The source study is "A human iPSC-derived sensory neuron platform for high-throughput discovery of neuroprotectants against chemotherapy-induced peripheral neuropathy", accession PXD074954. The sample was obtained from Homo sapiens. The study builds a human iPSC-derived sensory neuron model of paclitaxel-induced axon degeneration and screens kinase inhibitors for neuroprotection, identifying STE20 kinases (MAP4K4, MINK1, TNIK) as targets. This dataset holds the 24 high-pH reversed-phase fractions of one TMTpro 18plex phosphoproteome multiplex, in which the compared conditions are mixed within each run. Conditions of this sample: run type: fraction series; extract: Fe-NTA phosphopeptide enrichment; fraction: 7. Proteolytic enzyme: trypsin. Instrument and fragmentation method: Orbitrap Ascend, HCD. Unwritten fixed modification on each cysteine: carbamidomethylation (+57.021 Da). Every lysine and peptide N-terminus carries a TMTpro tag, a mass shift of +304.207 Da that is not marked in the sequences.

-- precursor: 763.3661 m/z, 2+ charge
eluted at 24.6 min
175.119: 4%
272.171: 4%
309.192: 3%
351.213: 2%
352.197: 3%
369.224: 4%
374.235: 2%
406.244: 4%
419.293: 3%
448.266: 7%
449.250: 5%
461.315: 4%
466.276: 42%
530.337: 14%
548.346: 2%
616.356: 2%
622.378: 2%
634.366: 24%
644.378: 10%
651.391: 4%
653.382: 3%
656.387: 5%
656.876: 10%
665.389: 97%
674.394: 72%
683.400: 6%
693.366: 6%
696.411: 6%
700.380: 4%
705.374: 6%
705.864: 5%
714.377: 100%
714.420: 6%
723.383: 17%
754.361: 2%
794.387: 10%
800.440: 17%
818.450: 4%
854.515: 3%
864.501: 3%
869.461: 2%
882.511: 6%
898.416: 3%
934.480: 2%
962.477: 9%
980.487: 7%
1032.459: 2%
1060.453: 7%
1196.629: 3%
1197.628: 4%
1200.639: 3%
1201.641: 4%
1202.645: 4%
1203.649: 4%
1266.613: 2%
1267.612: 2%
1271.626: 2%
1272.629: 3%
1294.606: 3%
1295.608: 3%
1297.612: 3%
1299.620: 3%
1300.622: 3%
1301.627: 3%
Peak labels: 175.119 = y1 +R; 272.171 = y2 +P; 369.224 = y3 +P; 466.276 = y4 +P; 634.366 = y6 +PA; 898.416 = y8 +PS[+79.9663]; 461.315 = b1 +R; 1060.453 = b6; 351.213 = y3-H2O; 352.197 = y3-NH3; 448.266 = y4-H2O; 449.250 = y4-NH3; 800.440 = y8-H3PO4; 530.337 = b2-H3PO4; 794.387 = b4-H3PO4; 962.477 = b6-H3PO4; 1032.459 = a6; 714.377 = precursor-H3PO4 2+; 754.361 = precursor-H2O 2+
Proposed peptide: RS[+79.9663]PS[+79.9663]PAPPPR (0.99)
Mods: phosphorylation on S2 and phosphorylation on S4
Molecular formula: C54[13C]7H103N17[15N]2O22P2
Explained intensity: 43%
Precursor neutral mass: 1524.718 Da